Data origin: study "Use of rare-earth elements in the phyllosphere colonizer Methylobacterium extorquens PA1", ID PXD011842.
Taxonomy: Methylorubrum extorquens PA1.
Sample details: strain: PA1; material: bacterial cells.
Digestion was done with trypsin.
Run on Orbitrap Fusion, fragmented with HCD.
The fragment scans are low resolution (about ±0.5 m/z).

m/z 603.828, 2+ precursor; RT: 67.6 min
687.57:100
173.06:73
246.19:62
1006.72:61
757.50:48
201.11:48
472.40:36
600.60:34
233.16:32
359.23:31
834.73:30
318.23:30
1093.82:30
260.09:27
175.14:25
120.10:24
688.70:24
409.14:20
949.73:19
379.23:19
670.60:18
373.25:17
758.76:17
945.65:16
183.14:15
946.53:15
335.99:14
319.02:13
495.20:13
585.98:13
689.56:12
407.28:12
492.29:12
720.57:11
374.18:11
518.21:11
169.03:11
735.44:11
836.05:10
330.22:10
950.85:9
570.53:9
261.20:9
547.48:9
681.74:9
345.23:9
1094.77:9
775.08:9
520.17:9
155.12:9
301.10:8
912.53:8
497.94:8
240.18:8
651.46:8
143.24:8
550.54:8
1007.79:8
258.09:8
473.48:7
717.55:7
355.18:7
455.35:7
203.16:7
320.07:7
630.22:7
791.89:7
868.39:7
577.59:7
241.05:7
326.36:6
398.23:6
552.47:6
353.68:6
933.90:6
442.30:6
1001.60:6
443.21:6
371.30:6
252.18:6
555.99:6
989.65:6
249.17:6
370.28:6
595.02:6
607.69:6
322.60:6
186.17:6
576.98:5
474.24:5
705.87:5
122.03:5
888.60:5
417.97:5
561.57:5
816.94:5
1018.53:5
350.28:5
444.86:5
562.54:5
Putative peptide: LSGDFSQILAR (prob. 0.99)
Modified residues: none | Chemical formula: C53H87N15O17 | Theoretical neutral mass: 1205.6404 Da | Bond coverage: 10 of 10 | Protein: DNA polymerase I (polA, A0A1S1P3R8) | Location: 669-679 | Species: Methylorubrum extorquens | Observed mass: 1205.641 Da | Stretches of unproven order: none
Assignments: y6 687.57, a2 173.06, y2 246.19, y9 1006.72, b2 201.11, y4 472.40, y5 600.60, y3 359.23, y7 834.73, y10 1093.82, y1 175.14, F immonium 120.10, y6 13C 688.70, y8 949.73, b4 373.25, b2-H2O 183.14, b7 735.44, y8 13C 950.85, y10(2+) 547.48, a4 345.23, y10 13C 1094.77, b5 520.17, y5(2+) 301.10, b3-H2O 240.18, y9 13C 1007.79, y4 13C 473.48, b7-H2O 717.55, b4-H2O 355.18, y4-NH3 455.35, y9-NH3 989.65, y7(2+) 417.97